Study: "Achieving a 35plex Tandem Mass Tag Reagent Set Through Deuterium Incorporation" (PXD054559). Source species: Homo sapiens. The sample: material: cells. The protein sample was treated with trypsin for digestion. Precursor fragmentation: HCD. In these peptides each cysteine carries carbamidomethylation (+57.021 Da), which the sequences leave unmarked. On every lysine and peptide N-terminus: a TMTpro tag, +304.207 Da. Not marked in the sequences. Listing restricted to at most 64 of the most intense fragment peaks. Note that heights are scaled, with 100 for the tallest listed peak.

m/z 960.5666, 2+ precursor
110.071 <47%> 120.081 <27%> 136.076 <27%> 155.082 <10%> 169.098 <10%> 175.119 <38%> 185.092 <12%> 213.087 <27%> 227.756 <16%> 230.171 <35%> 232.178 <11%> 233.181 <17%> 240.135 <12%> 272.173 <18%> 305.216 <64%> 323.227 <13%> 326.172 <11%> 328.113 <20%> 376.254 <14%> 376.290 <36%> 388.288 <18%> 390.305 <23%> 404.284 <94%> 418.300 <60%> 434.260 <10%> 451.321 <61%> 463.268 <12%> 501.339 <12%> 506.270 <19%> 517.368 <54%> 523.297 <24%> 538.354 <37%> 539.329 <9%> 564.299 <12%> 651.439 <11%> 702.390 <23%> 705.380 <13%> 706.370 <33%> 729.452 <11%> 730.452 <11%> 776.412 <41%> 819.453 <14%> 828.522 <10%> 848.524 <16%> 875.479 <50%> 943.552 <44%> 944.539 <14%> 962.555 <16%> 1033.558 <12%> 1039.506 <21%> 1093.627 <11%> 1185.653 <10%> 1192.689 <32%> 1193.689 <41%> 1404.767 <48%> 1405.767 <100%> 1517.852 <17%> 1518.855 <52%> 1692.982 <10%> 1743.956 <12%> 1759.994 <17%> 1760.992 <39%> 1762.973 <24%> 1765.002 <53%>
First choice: VLPDVLQVSAAPPGPR [90%]
Chemical formula: C81[13C]7H147N21[15N]2O24
Monoisotopic mass: 1919.1165 Da
Precursor error: +1.1 ppm
Share of listed intensity explained: 23%
Bonds covered: 7 of 15
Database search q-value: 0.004
From protein: Immunoglobulin superfamily member 8 (IGSF8, Q969P0)
Location: 148-163
Precursor neutral mass: 1919.119 Da
Marked peaks: y1 175.119; y2 272.173; intact tag 305.216; a1 376.290; b1 404.284; y5-NH3 506.270; b2 517.368; y5 523.297; y14++ 702.390; b4 729.452; b5 828.522